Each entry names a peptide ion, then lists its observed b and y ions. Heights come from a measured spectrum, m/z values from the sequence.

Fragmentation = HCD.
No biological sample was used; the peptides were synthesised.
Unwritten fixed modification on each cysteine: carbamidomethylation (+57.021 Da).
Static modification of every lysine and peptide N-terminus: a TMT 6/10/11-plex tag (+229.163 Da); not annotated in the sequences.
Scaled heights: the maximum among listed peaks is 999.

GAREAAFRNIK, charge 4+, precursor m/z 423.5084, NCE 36
120.081 210 imm F
257.669 220 b3++
287.192 60 b1
322.190 90 b4++
357.708 60 b5++
358.229 160 b2
363.544 230 b8+++
376.276 999 y1
380.256 40 y4++
393.227 280 b6++
401.558 170 b9+++
439.253 20 b10+++
453.790 210 y5++
466.761 220 b7++
468.947 30 y10+++
489.360 90 y2
524.827 460 y7++
544.812 60 b8++
589.348 290 y8++
603.403 160 y3
658.375 30 b10++

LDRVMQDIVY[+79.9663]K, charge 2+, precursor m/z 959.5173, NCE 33
343.254 80 b1
376.276 480 y1
458.281 420 b2
544.292 60 b7++
600.834 40 b8++
614.382 190 b3
619.305 480 y2
650.368 50 b9++
713.451 130 b4
718.374 290 y3
730.880 929 y9++
771.883 70 b10++
788.394 180 y10++
831.458 999 y4
844.491 170 b5
946.485 220 y5
972.550 190 b6
1087.577 829 b7
1200.661 140 b8
1205.584 110 y7
1299.729 150 b9
1304.652 50 y8
1460.753 40 y9
1542.759 50 b10

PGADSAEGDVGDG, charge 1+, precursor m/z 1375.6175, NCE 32
384.244 120 b2
455.282 160 b3
570.308 869 b4
657.341 230 b5
728.378 240 b6
857.420 430 b7
914.442 110 b8
1029.469 999 b9
1128.537 230 b10
1185.558 80 b11
1300.585 480 b12

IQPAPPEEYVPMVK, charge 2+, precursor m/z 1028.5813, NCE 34
343.254 440 b1
376.276 280 y1
471.313 889 b2
475.344 120 y2
568.366 80 b3
606.385 20 y3
639.403 629 b4
703.437 999 y4
709.384 300 y10++
736.456 30 b5
793.429 20 y12++
802.506 90 y5
857.458 20 y13++
962.551 30 b7
965.569 60 y6
1091.593 60 b8
1094.612 40 y7
1223.654 10 y8
1254.657 80 b9
1320.707 60 y9
1353.725 120 b10
1417.760 270 y10
1488.797 20 y11
1581.818 20 b12
1585.850 120 y12
1680.887 20 b13

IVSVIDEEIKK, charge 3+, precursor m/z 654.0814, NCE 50
343.254 999 b1
367.270 30 y2++
376.276 440 y1
423.812 20 y3++
442.323 519 b2
529.355 749 b3
552.855 40 y5++
628.423 260 b4
733.534 80 y2
741.507 80 b5
846.618 60 y3
856.534 280 b6
975.660 50 y4
985.577 90 b7
1104.703 40 y5
1114.619 80 b8

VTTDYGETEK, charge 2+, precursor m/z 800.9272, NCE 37
329.239 649 b1
376.276 579 y1
430.286 270 b2
505.318 180 y2
531.334 120 b3
606.366 370 y3
646.361 999 b4
735.409 70 y4
809.424 170 b5
866.446 100 b6
955.493 649 y6
995.488 220 b7
1070.520 180 y7
1096.536 90 b8
1171.568 190 y8
1225.579 130 b9
1272.616 410 y9